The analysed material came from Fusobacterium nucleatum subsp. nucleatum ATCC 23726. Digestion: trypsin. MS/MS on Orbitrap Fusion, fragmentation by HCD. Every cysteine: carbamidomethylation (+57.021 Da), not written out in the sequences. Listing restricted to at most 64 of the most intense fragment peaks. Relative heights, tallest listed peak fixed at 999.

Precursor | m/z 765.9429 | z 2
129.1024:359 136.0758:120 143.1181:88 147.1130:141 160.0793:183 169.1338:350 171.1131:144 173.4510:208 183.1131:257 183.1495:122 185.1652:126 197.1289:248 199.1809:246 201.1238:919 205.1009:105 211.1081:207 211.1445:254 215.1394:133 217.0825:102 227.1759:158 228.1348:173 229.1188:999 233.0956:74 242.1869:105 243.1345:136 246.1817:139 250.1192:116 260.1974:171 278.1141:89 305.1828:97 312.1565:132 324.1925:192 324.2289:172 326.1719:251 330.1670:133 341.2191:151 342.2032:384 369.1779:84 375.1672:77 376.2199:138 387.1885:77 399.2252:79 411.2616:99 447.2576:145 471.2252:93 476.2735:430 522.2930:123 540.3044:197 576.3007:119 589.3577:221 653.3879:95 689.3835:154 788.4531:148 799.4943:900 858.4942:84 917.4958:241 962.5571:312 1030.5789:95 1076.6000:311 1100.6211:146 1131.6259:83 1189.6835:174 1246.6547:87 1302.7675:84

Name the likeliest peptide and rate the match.
EVLLNYPLISELK
Assignment confidence: 99%

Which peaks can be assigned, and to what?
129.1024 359 y1-H2O
136.0758 120 Imm-Y
143.1181 88 ?
147.1130 141 y1
160.0793 183 ?
169.1338 350 ?
171.1131 144 ?
173.4510 208 ?
183.1131 257 ?
183.1495 122 internal PL-CO
185.1652 126 ?
197.1289 248 ?
199.1809 246 internal LL-CO
201.1238 919 a2
205.1009 105 ?
211.1081 207 b2-H2O
211.1445 254 internal PL
215.1394 133 internal EL-CO
217.0825 102 internal SE
227.1759 158 internal LL
228.1348 173 internal LN
229.1188 999 b2
233.0956 74 ?
242.1869 105 y2-H2O
243.1345 136 internal EL
246.1817 139 ?
250.1192 116 internal NY-CO
260.1974 171 y2
278.1141 89 internal NY
305.1828 97 ?
312.1565 132 internal ISE-H2O
324.1925 192 b3-H2O
324.2289 172 internal PLI
326.1719 251 ?
330.1670 133 internal ISE
341.2191 151 internal LLN
342.2032 384 b3
369.1779 84 ?
375.1672 77 internal NYP
376.2199 138 ?
387.1885 77 ?
399.2252 79 ?
411.2616 99 internal PLIS
447.2576 145 ?
471.2252 93 ?
476.2735 430 y4
522.2930 123 ?
540.3044 197 internal PLISE
576.3007 119 ?
589.3577 221 y5
653.3879 95 internal PLISEL
689.3835 154 ?
788.4531 148 ?
799.4943 900 y7
858.4942 84 ?
917.4958 241 ?
962.5571 312 y8
1030.5789 95 ?
1076.6000 311 y9
1100.6211 146 ?
1131.6259 83 ?
1189.6835 174 y10
1246.6547 87 ?
1302.7675 84 y11
Probable second peptide in the scan: IGIDTLEVLEAAGTK, 2+, precursor 765.42. Ions: b2 171.1131, y3 305.1828, y4 376.2199, b4 399.2252, y5 447.2576, y6 576.3007, y7 689.3835, y8 788.4531, y9 917.4958, y10 1030.5789, y11 1131.6259, y12 1246.6547